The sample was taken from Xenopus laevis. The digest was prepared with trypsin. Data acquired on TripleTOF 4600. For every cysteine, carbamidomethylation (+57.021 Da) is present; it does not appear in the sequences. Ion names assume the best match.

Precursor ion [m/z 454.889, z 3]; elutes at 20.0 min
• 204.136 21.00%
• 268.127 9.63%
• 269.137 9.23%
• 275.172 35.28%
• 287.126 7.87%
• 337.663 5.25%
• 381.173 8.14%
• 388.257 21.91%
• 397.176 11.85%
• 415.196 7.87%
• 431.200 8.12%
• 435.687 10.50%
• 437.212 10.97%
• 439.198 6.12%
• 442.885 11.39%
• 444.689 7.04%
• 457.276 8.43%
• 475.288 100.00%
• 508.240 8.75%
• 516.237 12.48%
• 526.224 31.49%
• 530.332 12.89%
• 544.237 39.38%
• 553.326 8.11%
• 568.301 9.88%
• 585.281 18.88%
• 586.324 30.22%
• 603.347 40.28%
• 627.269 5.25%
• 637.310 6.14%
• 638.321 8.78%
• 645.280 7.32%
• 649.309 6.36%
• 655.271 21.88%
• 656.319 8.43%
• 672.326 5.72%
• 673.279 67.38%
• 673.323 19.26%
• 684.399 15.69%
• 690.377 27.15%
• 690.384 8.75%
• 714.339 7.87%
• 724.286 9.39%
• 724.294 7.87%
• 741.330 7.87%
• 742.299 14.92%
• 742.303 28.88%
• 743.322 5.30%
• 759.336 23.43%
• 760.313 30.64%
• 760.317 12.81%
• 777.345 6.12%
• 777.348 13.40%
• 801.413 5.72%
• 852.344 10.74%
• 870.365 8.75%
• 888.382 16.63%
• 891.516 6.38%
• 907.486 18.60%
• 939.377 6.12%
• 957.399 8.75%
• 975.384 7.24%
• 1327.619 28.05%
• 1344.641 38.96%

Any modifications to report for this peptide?
No, nothing to report.

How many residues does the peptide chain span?
The peptide has 12 residues.

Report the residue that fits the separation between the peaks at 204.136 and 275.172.
The distance between the peaks is 71.036, which fits the residue mass of alanine (A), 71.037.

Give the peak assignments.
mz,ion
204.136,y2 +GK
275.172,y3 +A
388.257,y4 +L
475.288,y5 +S
603.347,y6 +Q
690.377,y7 +S
415.196,b3 +ERE
544.237,b4 +E
673.279,b5 +E
760.313,b6 +S
444.689,b7 2+ +Q
457.276,y5-H2O
586.324,y6-NH3
801.413,y8-H2O
526.224,b4-H2O
655.271,b5-H2O
742.299,b6-H2O
870.365,b7-H2O
435.687,b7-H2O 2+
957.399,b8-H2O

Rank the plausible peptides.
EREEESQSLAGK
Assignment confidence: 0.99
Close rivals: none

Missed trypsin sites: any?
1, on the C-terminal side of R2.

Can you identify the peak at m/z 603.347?
At m/z 603.347 the ion is y6, which denotes the last 6 residues (QSLAGK), charge 1+.

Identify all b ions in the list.
b3, b4, b5, b6 and b7.

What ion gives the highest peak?
m/z: 475.288 | Ion: y5 | Description: the last 5 residues (SLAGK), charge 1+